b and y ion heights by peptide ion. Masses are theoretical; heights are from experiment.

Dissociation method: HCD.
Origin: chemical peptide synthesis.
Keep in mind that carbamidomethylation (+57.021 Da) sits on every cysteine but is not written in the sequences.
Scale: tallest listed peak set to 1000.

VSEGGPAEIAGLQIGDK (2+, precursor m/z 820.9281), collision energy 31
147.113/386 "y1"
187.108/261 "b2"
262.140/262 "y2"
316.150/166 "b3"
319.161/527 "y3"
401.227/48 "y8^2+"
430.193/49 "b5"
432.245/537 "y4"
560.304/327 "y5"
598.283/38 "b7"
606.335/416 "y12^2+"
673.388/109 "y6"
727.326/35 "b8"
730.409/617 "y7"
801.446/1000 "y8"
911.447/94 "b10"
914.531/771 "y9"
968.468/10 "b11"
1043.573/589 "y10"
1081.552/89 "b12"
1114.610/201 "y11"
1209.611/24 "b13"
1211.663/422 "y12"
1268.684/118 "y13"
1325.706/258 "y14"
1454.749/16 "y15"
1541.781/55 "y16"

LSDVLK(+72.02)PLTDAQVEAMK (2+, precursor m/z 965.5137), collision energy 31
147.113/58 "y1"
201.123/70 "b2"
278.153/33 "y2"
316.150/263 "b3"
349.190/40 "y3"
415.219/341 "b4"
478.233/60 "y4"
520.305/1 "b9^2+"
528.303/187 "b5"
577.301/82 "y5"
601.808/22 "y11^2+"
701.866/54 "y12^2+"
705.360/43 "y6"
728.419/72 "b6"
776.397/111 "y7"
825.472/7 "b7"
891.424/71 "y8"
892.461/3 "b16^2+"
938.556/5 "b8"
992.472/88 "y9"
1039.603/2 "b9"
1105.556/34 "y10"
1202.609/1000 "y11"
1225.667/2 "b11"
1402.725/154 "y12"
1515.809/34 "y13"

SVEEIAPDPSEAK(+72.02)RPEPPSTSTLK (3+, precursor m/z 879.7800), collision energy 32
147.113/472 "y1"
187.108/305 "b2"
260.197/7 "y2"
275.166/5 "y5^2+"
316.150/171 "b3"
361.245/48 "y3"
445.193/490 "b4"
448.277/32 "y4"
528.782/20 "y10^2+"
549.324/20 "y5"
558.277/173 "b5"
606.833/19 "y11^2+"
629.314/77 "b6"
806.931/73 "y14^2+"
830.462/209 "y8"
839.918/51 "b15^2+"
850.447/110 "y15^2+"
898.973/1000 "y16^2+"
904.439/27 "b16^2+"
956.487/99 "y17^2+"
1001.492/4 "b18^2+"
1005.013/783 "y18^2+"
1040.531/524 "y19^2+"
1056.557/52 "y10"
1097.073/33 "y20^2+"
1226.116/48 "y22^2+"
1246.114/4 "b23^2+"
1483.812/7 "y13"
1796.939/22 "y16"

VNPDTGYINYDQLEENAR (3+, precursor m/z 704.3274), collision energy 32
175.119/1000 "y1"
214.119/689 "b2"
246.156/302 "y2"
309.646/16 "y5^2+"
311.171/45 "b3"
360.199/235 "y3"
366.188/54 "y6^2+"
489.242/644 "y4"
527.246/181 "b5"
569.262/23 "y9^2+"
584.267/45 "b6"
618.284/612 "y5"
626.284/39 "y10^2+"
731.368/518 "y6"
859.427/111 "y7"
860.415/279 "b8"
974.454/291 "y8"
974.458/291 "b9"
1006.453/13 "y17^2+"
1137.517/139 "y9"
1137.521/139 "b10"
1251.560/212 "y10"
1252.548/73 "b11"
1364.644/34 "y11"
1527.707/22 "y12"

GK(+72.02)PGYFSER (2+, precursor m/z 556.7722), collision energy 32
175.119/93 "y1"
258.145/286 "b2"
269.635/2 "y4^2+"
304.162/10 "y2"
351.166/8 "y5^2+"
355.198/8 "b3"
391.194/36 "y3"
405.195/2 "b7^2+"
412.219/8 "b4"
428.203/350 "y7^2+"
538.262/62 "y4"
575.282/3 "b5"
701.325/51 "y5"
758.347/132 "y6"
855.400/1000 "y7"

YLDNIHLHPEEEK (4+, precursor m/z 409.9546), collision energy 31
147.113/1000 "y1"
203.103/38 "y3^2+"
276.155/544 "y2"
277.155/182 "b2"
316.150/748 "y5^2+"
340.170/38 "y8^3+"
377.865/12 "y9^3+"
384.680/88 "y6^2+"
405.198/147 "y3"
415.879/56 "y10^3+"
435.229/3 "b7^2+"
441.222/27 "y7^2+"
454.221/279 "y11^3+"
454.554/197 "b11^3+"
491.916/67 "y12^3+"
503.759/19 "b8^2+"
509.751/408 "y8^2+"
534.241/212 "y4"
552.285/16 "b9^2+"
566.293/223 "y9^2+"
619.309/51 "b5"
623.315/290 "y10^2+"
631.293/522 "y5"
680.828/404 "y11^2+"
681.328/300 "b11^2+"
756.367/10 "b6"
768.352/160 "y6"
869.452/6 "b7"
881.436/102 "y7"
1018.495/59 "y8"
1131.579/13 "y9"

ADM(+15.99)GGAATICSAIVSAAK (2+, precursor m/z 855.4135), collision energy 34
147.113/272 "y1"
187.071/147 "b2"
218.150/261 "y2"
289.187/131 "y3"
334.107/260 "b3"
376.219/1000 "y4"
448.150/239 "b5"
475.287/702 "y5"
519.187/312 "b6"
588.372/373 "y6"
590.224/183 "b7"
659.409/139 "y7"
746.441/319 "y8"
1319.699/224 "y14"
1376.720/118 "y15"

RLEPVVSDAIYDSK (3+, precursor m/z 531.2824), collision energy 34
147.113/68 "y1"
234.145/303 "y2"
248.648/16 "b4^2+"
270.192/39 "b2"
298.182/12 "b5^2+"
313.163/8 "y5^2+"
347.716/22 "b6^2+"
349.172/140 "y3"
391.232/12 "b7^2+"
399.235/325 "b3"
448.745/7 "b8^2+"
496.288/253 "b4"
512.235/372 "y4"
595.356/1000 "b5"
625.319/183 "y5"
694.425/213 "b6"
696.356/185 "y6"
781.457/16 "b7"
811.383/125 "y7"
896.484/149 "b8"
898.415/319 "y8"
967.521/69 "b9"
997.484/63 "y9"

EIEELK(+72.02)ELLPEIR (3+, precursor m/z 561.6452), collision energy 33
175.119/102 "y1"
243.134/61 "b2"
257.653/194 "y4^2+"
288.203/270 "y2"
372.177/64 "b3"
417.246/58 "y3"
501.219/73 "b4"
514.298/1000 "y4"
535.316/15 "y8^2+"
614.303/55 "b5"
627.382/193 "y5"
740.466/140 "y6"
814.419/72 "b6"
869.509/146 "y7"
943.462/70 "b7"
1056.546/15 "b8"
1069.625/16 "y8"

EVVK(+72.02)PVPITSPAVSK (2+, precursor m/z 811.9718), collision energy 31
147.113/354 "y1"
229.118/408 "b2"
234.145/100 "y2"
328.187/221 "b3"
450.263/149 "y9^2+"
501.303/148 "y5"
528.303/119 "b4"
548.324/84 "y11^2+"
588.335/105 "y6"
625.356/12 "b5"
648.382/119 "y12^2+"
689.383/130 "y7"
697.916/33 "y13^2+"
724.424/10 "b6"
899.520/479 "y9"
998.588/35 "y10"
1035.609/6 "b9"
1095.641/1000 "y11"
1219.693/5 "b11"
1295.757/55 "y12"
1394.825/27 "y13"

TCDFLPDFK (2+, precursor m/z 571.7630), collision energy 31
147.113/507 "y1"
262.086/356 "b2"
294.181/770 "y2"
310.176/2 "y5^2+"
377.113/261 "b3"
409.208/72 "y3"
441.224/8 "y7^2+"
506.261/1000 "y4"
521.239/10 "y8^2+"
524.181/87 "b4"
619.345/173 "y5"
637.265/37 "b5"
766.413/183 "y6"
849.345/5 "b7"
881.440/412 "y7"
1041.471/34 "y8"

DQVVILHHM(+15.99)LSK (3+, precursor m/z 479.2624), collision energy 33
147.113/181 "y1"
234.145/259 "y2"
244.093/1000 "b2"
316.165/60 "y5^2+"
343.161/92 "b3"
347.229/92 "y3"
384.695/392 "y6^2+"
441.237/367 "y7^2+"
442.230/45 "b4"
494.264/123 "y4"
497.779/336 "y8^2+"
547.313/440 "y9^2+"
596.847/188 "y10^2+"
631.323/461 "y5"
768.382/401 "y6"
881.466/265 "y7"
994.550/144 "y8"